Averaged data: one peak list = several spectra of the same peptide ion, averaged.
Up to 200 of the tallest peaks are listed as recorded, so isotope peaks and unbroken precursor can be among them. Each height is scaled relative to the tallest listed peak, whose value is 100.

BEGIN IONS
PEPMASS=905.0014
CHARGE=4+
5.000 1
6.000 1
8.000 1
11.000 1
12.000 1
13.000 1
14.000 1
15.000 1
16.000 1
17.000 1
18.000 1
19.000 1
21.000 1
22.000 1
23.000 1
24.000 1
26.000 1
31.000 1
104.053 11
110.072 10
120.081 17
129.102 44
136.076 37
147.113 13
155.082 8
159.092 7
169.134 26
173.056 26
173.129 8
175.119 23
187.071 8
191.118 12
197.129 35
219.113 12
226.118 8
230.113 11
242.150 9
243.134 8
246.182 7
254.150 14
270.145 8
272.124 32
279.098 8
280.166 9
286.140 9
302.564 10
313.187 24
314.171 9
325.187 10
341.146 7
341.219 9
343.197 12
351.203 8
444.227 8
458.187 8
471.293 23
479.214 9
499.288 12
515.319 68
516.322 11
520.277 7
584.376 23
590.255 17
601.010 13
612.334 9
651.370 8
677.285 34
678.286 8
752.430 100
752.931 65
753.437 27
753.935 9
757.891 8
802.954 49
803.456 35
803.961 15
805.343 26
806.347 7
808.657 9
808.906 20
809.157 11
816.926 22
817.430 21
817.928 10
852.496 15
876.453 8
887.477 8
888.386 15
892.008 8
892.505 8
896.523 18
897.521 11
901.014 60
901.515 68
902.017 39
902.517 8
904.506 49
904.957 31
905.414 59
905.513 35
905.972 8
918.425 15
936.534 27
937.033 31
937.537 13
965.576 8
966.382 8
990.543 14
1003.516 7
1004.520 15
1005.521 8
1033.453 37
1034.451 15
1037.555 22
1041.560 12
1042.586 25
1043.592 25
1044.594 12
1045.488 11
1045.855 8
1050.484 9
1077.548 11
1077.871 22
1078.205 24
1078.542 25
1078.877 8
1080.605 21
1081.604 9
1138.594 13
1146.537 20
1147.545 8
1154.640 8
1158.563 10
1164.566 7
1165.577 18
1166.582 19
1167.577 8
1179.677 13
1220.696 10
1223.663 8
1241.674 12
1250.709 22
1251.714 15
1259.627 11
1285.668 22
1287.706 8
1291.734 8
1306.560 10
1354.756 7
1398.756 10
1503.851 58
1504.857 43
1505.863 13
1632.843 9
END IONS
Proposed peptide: LKTQLPSGSELSLYDIAPVTPGVAVDLSHIPTAVK (confidence 99%)
Calculated monoisotopic mass: 3615.9764 Da
Share of listed intensity explained: 49%
From protein: Malate dehydrogenase (mdh, P61889)
Assignments: 110.07 = Imm-H, 129.10 = y1-H2O, 136.08 = Imm-Y, 147.11 = y1, 246.18 = y2, 254.15 = PGV internal, 270.15 = PTA internal, 286.14 = AVD internal, 325.19 = PGVA internal, 341.22 = b6++, 343.20 = TQL internal, 458.19 = PSGSE internal, 471.29 = b4, 479.21 = SLYD internal, 515.32 = y5, 516.32 = y5 isotope, 584.38 = b5, 601.01 = y18+++, 612.33 = b12-H2O++, 752.43 = y15++, 752.93 = y15++ isotope, 753.44 = y15++ 2nd isotope, 753.94 = y15++ 3rd isotope, 802.95 = y16++, 803.46 = y16++ isotope, 803.96 = y16++ 2nd isotope, 816.93 = b15++, 817.43 = b15++ isotope, 817.93 = b15++ 2nd isotope, 852.50 = y8, 892.01 = y18-H2O++, 892.51 = y18-H2O++ isotope, 901.01 = y18++, 901.52 = y18++ isotope, 902.02 = y18++ 2nd isotope, 902.52 = y18++ 3rd isotope, 936.53 = y19++, 937.03 = y19++ isotope, 937.54 = y19++ 2nd isotope, 965.58 = y9, 1041.56 = b10, 1080.61 = y10, 1081.60 = y10 isotope, 1154.64 = b11, 1179.68 = y11, 1223.66 = b12-H2O, 1241.67 = b12, 1250.71 = y12, 1251.71 = y12 isotope, 1354.76 = b13, 1503.85 = y15, 1504.86 = y15 isotope, 1505.86 = y15 2nd isotope, 1632.84 = b15

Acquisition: In terms of species, the sample is from Escherichia coli. Fragmentation type: HCD.